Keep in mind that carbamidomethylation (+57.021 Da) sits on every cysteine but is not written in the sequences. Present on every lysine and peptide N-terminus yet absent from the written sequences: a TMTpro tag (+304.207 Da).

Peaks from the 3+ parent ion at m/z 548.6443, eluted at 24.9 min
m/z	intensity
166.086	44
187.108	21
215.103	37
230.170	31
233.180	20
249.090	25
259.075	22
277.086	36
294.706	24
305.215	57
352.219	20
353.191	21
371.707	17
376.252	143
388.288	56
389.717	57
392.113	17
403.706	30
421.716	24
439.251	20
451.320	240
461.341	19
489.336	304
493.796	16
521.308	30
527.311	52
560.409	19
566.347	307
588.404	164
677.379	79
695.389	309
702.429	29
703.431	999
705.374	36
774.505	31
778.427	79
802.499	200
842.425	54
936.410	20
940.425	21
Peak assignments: 451.320: y1 +K; 566.347: y2 +D; 695.389: y3 +E; 842.425: y4 +M[Oxidation]; 421.716: y4(2+); 376.252: b1 +A; 489.336: b2 +L; 588.404: b3 +V; 703.431: b4 +D; 802.499: b5 +V; 677.379: y3-18; 778.427: y4-64; 389.717: y4-64(2+); 461.341: a2; 560.409: a3; 774.505: a5; 527.311: prec-64(3+); 187.108: internal VD-28; 215.103: internal VD; 249.090: internal M[Oxidation]E-28; 259.075: internal M[Oxidation]E-18; 277.086: internal M[Oxidation]E; 392.113: internal M[Oxidation]ED; 305.215: intact tag
Putative IDs: {"ALVDVM[Oxidation]EDK": "confident"}
Modifications: oxidation on M6; Formula: C59[13C]14H124N12[15N]4O23S; Error: +0.8 ppm; Source protein: L-lactate dehydrogenase A chain (Ldha, P06151); Location: 49-57; Organism: Mus musculus; Neutral mass: 1642.911 Da; Cleavage: one end was not made by the enzyme

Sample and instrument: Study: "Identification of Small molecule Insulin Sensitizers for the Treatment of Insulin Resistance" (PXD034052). The material is from Mus musculus. Recorded for this sample: multiplex: pooled TMTpro-16plex channels of mixed experimental conditions. Digestion of the proteins employed trypsin. Instrument: Orbitrap Eclipse, HCD.